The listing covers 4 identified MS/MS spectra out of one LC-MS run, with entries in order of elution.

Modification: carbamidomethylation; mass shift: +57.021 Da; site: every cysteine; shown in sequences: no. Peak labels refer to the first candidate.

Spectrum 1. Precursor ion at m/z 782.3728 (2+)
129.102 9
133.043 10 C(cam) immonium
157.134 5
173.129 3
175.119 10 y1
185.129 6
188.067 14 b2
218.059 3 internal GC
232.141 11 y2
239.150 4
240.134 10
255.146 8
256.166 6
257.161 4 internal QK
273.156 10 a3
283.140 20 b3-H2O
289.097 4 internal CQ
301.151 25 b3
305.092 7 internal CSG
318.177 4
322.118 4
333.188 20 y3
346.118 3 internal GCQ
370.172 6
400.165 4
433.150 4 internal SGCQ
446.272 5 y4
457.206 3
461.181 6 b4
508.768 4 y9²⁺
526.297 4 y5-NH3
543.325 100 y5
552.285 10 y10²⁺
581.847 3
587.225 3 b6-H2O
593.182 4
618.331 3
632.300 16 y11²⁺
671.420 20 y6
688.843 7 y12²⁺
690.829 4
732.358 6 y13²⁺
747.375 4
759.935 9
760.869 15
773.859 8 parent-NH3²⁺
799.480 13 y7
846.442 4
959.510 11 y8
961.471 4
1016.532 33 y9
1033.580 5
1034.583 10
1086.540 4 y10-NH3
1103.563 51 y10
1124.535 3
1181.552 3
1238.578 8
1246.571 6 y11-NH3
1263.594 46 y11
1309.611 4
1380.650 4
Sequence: [+43.0058]-GSLCSGCQKPITGR
Confidence: 99%
Calculated mass: 1562.7293 Da
Residues the ladder does not order: none

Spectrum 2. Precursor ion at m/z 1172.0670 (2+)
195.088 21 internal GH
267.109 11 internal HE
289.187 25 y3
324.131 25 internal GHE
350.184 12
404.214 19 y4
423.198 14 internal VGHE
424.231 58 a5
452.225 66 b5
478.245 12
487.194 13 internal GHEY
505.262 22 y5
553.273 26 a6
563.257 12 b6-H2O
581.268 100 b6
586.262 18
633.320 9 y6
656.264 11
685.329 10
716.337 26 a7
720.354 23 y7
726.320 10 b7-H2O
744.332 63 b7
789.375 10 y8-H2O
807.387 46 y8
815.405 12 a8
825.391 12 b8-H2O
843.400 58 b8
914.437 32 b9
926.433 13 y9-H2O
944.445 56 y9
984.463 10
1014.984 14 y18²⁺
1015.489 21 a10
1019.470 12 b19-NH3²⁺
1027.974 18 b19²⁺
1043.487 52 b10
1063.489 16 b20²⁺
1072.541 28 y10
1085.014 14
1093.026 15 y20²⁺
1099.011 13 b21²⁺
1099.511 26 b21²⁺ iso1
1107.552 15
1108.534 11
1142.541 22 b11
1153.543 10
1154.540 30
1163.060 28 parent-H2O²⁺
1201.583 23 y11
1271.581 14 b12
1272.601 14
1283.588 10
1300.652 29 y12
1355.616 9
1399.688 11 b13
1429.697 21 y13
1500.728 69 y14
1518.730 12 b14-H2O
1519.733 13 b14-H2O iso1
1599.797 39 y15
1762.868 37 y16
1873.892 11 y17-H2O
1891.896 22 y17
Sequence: SAVGHEYVAEVEKHSSQTDAAK
Confidence: 99%
Calculated mass: 2342.1139 Da
Residues the ladder does not order: S1-A2, V3-G4

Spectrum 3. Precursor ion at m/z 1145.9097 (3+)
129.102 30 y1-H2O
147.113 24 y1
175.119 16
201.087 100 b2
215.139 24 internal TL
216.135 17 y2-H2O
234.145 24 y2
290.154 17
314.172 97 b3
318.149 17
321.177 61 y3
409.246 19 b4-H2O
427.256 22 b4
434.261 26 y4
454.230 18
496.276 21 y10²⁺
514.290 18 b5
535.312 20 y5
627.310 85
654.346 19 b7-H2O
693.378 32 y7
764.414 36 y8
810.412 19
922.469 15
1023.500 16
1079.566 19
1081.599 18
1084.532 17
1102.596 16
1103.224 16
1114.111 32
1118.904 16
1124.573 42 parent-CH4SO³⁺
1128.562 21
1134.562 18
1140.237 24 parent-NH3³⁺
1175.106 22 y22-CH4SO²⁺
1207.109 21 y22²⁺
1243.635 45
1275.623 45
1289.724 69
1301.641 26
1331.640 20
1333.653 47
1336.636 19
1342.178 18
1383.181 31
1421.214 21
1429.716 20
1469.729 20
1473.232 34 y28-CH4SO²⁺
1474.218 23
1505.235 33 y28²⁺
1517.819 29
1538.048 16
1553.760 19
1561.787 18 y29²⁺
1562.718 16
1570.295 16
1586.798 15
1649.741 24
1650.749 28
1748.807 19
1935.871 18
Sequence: EALLSSAVDHGSDEVKFRQDLM[+15.9949]NIAGTTLSSK
Confidence: 90%
Calculated mass: 3434.6988 Da
Residues the ladder does not order: E1-A2, S6-H10, G11-M22, N23-I24, G26-T27

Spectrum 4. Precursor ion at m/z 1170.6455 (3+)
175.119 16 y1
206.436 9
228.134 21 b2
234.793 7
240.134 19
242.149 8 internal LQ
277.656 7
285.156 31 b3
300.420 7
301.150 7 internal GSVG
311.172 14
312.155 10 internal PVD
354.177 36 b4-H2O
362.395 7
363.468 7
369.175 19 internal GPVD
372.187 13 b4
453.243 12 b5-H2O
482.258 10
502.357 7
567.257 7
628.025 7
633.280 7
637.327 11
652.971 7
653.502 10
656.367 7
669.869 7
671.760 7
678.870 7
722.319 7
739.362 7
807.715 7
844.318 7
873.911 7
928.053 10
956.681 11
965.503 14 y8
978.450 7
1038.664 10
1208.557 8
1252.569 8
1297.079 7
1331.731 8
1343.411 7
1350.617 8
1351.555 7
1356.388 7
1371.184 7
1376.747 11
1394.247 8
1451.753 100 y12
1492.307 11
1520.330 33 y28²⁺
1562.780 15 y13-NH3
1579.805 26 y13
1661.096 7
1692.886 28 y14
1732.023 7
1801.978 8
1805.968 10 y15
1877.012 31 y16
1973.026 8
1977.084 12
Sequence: [+43.0058]-ALGSVGPVDLLVNNAAVALLQPFLEVTKEAFDR
Confidence: 90%
Calculated mass: 3508.8930 Da
Residues the ladder does not order: A1-L2, G6-V17, P22-E25, V26-D32

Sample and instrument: Source species: Homo sapiens. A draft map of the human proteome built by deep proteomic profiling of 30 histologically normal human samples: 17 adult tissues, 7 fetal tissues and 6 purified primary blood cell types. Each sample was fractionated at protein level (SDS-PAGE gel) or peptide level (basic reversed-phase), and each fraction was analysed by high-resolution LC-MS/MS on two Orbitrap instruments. Conditions of this sample: clinical group: histologically normal; time: adult; material: natural killer cells; extract: basic reversed-phase peptide fractionation; method: basic reversed-phase fractionation, LTQ Orbitrap Elite; fraction: 20. The digest was prepared with trypsin. The spectra were recorded with HCD fragmentation.